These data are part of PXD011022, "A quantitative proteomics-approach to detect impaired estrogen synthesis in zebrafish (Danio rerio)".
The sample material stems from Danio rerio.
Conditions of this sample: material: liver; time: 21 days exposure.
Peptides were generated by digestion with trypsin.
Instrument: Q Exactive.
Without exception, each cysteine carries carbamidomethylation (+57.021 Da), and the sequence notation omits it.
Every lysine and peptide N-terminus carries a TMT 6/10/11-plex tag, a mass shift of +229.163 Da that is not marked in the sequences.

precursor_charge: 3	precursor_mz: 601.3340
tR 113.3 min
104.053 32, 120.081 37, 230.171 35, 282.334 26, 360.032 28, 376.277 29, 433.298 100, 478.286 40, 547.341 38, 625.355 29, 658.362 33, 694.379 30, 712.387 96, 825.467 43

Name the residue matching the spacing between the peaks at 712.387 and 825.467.
Measured gap 113.080 versus residue mass 113.084: a match to leucine or isoleucine (L/I).

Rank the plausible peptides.
FTFSLLDAMNGK, almost certain

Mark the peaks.
immonium M 104.053, immonium F 120.081, tag ion 230.171, y1 376.277, y2 433.298, b2 478.286, y3 547.341, b3 625.355, b4-H2O 694.379, b4 712.387, b5 825.467